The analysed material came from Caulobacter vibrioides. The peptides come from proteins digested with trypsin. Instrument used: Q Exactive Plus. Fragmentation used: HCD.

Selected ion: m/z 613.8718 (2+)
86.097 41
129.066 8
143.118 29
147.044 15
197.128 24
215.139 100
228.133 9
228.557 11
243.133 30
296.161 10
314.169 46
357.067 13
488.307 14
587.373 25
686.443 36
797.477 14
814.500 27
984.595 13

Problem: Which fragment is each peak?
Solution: y4 (488.307); y5 +V (587.373); y6 +V (686.443); y7 +Q (814.500); y9 +AV (984.595); b2 +EI (243.133); b3 +A (314.169); y7-17 (797.477); b3-18 (296.161); a2 (215.139); int(VQ) (228.133); immonium L/I (86.097)

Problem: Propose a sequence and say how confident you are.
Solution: EIAVQVVDILK
Match confidence: 99%

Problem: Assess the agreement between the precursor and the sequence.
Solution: +0.7 ppm, based on a calculated m/z of 613.8714.

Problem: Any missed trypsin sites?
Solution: No missed sites.

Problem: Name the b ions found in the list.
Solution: b2 and b3.